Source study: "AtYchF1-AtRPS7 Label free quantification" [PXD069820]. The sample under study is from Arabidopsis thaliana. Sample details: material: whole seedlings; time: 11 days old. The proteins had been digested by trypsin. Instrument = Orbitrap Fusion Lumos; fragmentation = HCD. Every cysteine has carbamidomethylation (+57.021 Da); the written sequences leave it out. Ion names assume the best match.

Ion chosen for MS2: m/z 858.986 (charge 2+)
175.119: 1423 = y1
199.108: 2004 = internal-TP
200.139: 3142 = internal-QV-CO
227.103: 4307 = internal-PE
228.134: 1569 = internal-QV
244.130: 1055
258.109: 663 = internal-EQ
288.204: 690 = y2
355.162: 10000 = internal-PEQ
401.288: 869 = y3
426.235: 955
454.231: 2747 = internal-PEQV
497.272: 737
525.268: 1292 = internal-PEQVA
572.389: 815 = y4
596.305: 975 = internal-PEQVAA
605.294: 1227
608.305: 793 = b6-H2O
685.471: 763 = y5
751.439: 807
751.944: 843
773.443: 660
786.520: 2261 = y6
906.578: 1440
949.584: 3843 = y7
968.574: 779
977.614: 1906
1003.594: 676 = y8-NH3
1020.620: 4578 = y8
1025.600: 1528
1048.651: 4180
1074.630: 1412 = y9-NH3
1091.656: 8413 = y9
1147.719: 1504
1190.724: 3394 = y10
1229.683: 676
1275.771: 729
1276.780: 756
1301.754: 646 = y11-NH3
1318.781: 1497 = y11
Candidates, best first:
* ATPEQVAAYTLK[Carbamyl]LLR | fairly confident
Elemental formula: C77H129N21O23; Calculated mass: 1715.9570 Da; Explained intensity: 75%; Bond coverage: 11 of 14; Observed mass: 1715.957 Da; Order taken from the database: A1-E4